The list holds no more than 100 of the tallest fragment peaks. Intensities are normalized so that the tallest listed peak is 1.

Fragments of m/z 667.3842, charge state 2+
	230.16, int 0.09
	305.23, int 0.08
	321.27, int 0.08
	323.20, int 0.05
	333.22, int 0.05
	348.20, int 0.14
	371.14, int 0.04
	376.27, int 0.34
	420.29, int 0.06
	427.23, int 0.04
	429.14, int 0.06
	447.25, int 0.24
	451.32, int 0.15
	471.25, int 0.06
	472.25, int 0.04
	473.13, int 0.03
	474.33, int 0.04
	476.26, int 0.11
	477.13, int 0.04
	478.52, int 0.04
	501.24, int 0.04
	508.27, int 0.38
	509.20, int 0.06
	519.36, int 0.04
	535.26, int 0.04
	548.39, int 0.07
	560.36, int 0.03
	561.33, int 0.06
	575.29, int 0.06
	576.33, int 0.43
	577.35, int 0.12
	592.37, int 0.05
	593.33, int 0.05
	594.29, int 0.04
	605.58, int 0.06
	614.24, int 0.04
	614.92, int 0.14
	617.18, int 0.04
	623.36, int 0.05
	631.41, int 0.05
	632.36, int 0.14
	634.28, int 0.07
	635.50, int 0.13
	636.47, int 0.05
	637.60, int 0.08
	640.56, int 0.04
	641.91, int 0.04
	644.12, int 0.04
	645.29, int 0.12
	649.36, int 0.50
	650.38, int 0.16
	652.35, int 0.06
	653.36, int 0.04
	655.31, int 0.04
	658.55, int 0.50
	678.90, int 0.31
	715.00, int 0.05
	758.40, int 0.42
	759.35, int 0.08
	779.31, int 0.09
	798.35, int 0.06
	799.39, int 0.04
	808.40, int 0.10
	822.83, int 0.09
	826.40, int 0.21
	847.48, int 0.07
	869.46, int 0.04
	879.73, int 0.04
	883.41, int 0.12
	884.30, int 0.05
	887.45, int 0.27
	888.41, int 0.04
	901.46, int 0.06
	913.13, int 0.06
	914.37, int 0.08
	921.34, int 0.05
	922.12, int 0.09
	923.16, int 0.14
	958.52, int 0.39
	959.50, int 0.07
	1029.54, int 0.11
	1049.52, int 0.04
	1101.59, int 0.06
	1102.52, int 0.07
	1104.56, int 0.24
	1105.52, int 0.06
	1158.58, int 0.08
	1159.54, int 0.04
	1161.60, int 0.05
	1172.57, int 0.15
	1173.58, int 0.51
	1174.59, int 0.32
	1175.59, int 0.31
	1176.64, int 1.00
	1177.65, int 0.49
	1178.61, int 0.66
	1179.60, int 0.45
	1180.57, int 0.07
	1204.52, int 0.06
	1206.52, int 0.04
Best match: [+304.2071]-AAESYGK[+304.2071] 95%
PTMs: a TMTpro tag on the N-terminus and a TMTpro tag on K7; Calculated mass: 1332.7535 Da; Precursor neutral mass: 1332.754 Da; Order not shown by the fragments: S4-Y5
Peaks accounted for:
* 348.20 = a1
* 376.27 = b1
* 447.25 = b2
* 451.32 = y1
* 508.27 = y2
* 509.20 = y2+i
* 548.39 = a3
* 576.33 = b3
* 577.35 = b3+i
* 645.29 = b4-H2O
* 658.55 = precursor-H2O²⁺
* 758.40 = y4
* 759.35 = y4+i
* 808.40 = b5-H2O
* 826.40 = b5
* 869.46 = y5-H2O
* 883.41 = b6
* 884.30 = b6+i
* 887.45 = y5
* 888.41 = y5+i
* 958.52 = y6
* 959.50 = y6+i

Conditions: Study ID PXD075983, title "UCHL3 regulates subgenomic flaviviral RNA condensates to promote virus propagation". The sample under study is from Homo sapiens. The study asks which host proteins associate with Zika virus subgenomic flaviviral RNA (sfRNA) during infection. HEK293 cells expressing a BoxB-tagged sfRNA or a control RNA motif together with the BASU biotin ligase were infected with Zika virus or mock-infected, and biotinylated proteins were captured on streptavidin and quantified by isobaric-labelled LC-MS/MS. Biotin-labelled proteins captured on streptavidin magnetic beads, eluted by boiling, digested, TMT labelled, peptides fractionated; LC-MS/MS on Q Exactive Orbitrap. Experimental condition: strain: HEK293; material: streptavidin pulldown of cell lysate; extract: biotinylated proteins (BASU proximity labelling, streptavidin enrichment); mixed conditions: ZIKV sfRNA-BoxB or control RNA motif, Zika virus or mock infection. Enzyme used for proteolysis: trypsin. Precursors were fragmented using CID; instrument: Q Exactive HF. MS2 resolution: low (0.5 m/z tolerance).